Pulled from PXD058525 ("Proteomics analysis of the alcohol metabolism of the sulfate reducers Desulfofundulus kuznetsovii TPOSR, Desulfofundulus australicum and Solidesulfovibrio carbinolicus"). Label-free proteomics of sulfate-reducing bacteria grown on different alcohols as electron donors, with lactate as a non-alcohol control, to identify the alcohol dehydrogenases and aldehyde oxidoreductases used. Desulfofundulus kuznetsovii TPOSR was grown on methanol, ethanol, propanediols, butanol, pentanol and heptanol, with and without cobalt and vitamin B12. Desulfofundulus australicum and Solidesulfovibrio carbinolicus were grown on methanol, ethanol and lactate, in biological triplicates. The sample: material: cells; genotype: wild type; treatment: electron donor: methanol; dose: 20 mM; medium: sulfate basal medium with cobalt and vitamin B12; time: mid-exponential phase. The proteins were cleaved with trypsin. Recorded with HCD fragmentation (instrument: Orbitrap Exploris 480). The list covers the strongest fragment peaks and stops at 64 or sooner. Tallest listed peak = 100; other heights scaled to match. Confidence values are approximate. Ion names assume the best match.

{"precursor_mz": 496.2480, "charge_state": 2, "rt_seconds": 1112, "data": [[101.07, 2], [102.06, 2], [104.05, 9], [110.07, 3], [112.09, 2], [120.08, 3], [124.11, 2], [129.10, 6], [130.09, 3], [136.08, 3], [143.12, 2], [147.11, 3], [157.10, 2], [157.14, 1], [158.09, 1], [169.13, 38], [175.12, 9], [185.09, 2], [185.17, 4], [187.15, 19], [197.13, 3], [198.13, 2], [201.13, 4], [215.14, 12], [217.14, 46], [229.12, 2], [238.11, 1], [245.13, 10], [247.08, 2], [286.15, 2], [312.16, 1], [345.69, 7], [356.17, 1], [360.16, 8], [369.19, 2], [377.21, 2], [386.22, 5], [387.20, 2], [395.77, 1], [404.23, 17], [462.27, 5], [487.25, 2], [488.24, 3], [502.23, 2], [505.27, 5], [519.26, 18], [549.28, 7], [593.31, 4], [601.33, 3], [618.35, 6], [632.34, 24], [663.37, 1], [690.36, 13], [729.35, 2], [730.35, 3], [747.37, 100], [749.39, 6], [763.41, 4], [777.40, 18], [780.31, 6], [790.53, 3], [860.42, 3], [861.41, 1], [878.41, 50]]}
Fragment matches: 101.07 [immonium Q], 104.05 [immonium M], 112.09 [immonium R-NH3], 158.09 [y1-NH3+], 175.12 [y1+], 201.13 [internal-DI-CO], 217.14 [a2+], 229.12 [internal-DI], 245.13 [b2+], 247.08 [internal-MD], 286.15 [y2-NH3+], 360.16 [b3+], 386.22 [y3-H2O+], 387.20 [y3-NH3+], 404.23 [y3+], 502.23 [y4-NH3+], 519.26 [y4+], 632.34 [y5+], 730.35 [y6-NH3+], 747.37 [y6+], 878.41 [y7+]
Top hit: IMDIDTQR
Estimated confidence: near certain
Alternatives: none
Modifications: none | Elemental formula: C40H70N12O15S | Calculated mass: 990.4804 Da | Precursor mass error: +1.0 ppm | Explained intensity: 60% | Bond coverage: 6 of 7 | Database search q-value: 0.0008 | Order taken from the database: T6-Q7